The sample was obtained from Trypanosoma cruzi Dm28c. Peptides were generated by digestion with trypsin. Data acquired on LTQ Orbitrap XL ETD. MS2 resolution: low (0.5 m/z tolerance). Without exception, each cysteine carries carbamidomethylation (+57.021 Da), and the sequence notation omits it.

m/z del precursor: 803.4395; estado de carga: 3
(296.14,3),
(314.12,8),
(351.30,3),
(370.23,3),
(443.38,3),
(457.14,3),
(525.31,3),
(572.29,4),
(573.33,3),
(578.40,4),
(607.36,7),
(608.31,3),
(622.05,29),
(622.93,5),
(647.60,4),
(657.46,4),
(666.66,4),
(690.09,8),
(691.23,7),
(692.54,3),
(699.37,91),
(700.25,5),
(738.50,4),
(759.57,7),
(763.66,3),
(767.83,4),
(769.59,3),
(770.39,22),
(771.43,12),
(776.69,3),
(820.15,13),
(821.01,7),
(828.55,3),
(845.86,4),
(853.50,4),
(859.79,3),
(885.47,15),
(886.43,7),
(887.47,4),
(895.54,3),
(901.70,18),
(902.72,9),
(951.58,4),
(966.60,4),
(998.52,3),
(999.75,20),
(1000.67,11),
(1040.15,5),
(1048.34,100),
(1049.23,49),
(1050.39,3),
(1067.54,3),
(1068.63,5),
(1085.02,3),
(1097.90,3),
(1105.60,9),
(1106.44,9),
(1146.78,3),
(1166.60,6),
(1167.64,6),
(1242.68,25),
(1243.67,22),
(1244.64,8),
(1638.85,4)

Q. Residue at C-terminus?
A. Lysine [K].

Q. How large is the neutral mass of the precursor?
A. The m/z less the proton mass (1.00728), all multiplied by 3, is 2407.297 Da.

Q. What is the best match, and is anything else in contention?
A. PTDPPVYPVTVPFLGHIVQFGK - 0.99

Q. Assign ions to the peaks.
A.
1048.34 y19^2
699.37 y19^3
622.05 y11^2
1242.68 y11
770.39 b7
1243.67 y11+i
999.75 y18^2
901.70 y16^2
885.47 y8
820.15 y15^2
1105.60 y20^2
314.12 b3
607.36 b6
886.43 y8+i
1166.60 b11
1167.64 b11+i
578.40 y5
966.60 b9
1638.85 y15
1067.54 b10
998.52 y9
608.31 b6+i
828.55 y7
296.14 b3-H2O
443.38 y8^2
351.30 y3